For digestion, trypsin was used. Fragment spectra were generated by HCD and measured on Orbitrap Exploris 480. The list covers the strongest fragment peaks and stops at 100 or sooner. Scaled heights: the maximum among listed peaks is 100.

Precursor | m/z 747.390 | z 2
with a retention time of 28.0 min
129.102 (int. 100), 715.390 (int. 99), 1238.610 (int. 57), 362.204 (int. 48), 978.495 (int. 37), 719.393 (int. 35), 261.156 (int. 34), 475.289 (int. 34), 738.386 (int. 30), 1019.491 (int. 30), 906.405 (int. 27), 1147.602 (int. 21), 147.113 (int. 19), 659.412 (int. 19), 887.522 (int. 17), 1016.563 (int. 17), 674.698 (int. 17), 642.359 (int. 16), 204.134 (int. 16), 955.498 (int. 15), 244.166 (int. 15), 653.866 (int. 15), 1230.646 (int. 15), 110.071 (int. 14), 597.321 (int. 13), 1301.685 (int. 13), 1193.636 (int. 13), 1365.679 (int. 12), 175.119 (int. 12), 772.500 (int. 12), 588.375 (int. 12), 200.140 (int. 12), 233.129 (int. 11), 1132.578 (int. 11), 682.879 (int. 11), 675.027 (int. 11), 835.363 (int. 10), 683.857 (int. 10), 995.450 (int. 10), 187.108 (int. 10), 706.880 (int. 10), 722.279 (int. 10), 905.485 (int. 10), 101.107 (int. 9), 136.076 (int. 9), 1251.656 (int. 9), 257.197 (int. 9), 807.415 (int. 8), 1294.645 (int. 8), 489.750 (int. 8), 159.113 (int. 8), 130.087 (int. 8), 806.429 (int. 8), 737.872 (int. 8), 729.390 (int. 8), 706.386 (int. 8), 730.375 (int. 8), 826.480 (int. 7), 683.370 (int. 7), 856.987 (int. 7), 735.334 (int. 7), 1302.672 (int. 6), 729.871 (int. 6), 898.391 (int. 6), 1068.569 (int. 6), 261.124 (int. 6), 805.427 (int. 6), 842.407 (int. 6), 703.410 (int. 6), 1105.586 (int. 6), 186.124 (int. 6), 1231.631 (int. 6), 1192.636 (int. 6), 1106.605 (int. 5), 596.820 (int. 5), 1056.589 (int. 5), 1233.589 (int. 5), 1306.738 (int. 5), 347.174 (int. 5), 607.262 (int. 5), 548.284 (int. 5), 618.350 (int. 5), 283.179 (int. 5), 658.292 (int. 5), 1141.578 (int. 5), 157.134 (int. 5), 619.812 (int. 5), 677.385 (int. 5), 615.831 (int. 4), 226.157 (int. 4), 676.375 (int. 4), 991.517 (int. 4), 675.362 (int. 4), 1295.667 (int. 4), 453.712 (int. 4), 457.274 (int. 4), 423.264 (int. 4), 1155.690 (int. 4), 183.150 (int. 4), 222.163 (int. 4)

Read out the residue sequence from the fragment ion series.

With a charge of 2+, the precursor at m/z 747.390 amounts to 1492.765 Da as a neutral molecule.

y series (read from the C-terminus; start 19.018, water plus a proton):
y1 147.113: +128.095 = K
y2 204.134: +57.021 = G
y3 261.156: +57.022 = G
y4 362.204: +101.048 = T
y5 475.289: +113.085 = L/I
y6 588.375: +113.086 = L/I
y7 659.412: +71.037 = A
y8 772.500: +113.088 = L/I
y9 887.522: +115.022 = D
y10 1016.563: +129.041 = E
y11 1147.602: +131.039 = M
y12 1294.645: +147.043 = M(+15.99)
y13 1365.679: +71.034 = A
MH+ minus the last y ion: 128.09 = K

The b-ion series, read from the N-terminus, with a start of 1.007 (one proton):
b2 200.140: +199.133 = a gap that could be A + K
b3 347.174: +147.034 = M(+15.99)
b5 607.262: +260.088 = a gap that could be E + M
b6 722.279: +115.017 = D
b7 835.363: +113.084 = L/I
b8 906.405: +71.042 = A
b9 1019.491: +113.086 = L/I
b10 1132.578: +113.087 = L/I

The peptide in the match is KAM[Oxidation]MEDIAILTGGK, at 1492.763 Da by calculation. The masses do not tell L from I, so that choice is not read from the ladders.

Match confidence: 0.98
Fragment matches: 147.113 y_1, 204.134 y_2, 261.156 y_3, 362.204 y_4, 475.289 y_5, 588.375 y_6, 659.412 y_7, 772.500 y_8, 887.522 y_9, 1016.563 y_10, 1147.602 y_11, 1294.645 y_12, 1365.679 y_13, 200.140 b_2, 347.174 b_3, 607.262 b_5, 722.279 b_6, 835.363 b_7, 906.405 b_8, 453.712 b_8++, 1019.491 b_9, 1132.578 b_10, 129.102 y_1-H2O, 130.087 y_1-NH3, 186.124 y_2-H2O, 187.108 y_2-NH3, 457.274 y_5-H2O, 1230.646 y_12-CH4SO, 1301.685 y_13-CH4SO, 283.179 b_3-CH4SO, 658.292 b_6-CH4SO, 842.407 b_8-CH4SO, 955.498 b_9-CH4SO, 101.107 a_1, 715.390 prec-CH4SO++, 738.386 prec-H2O++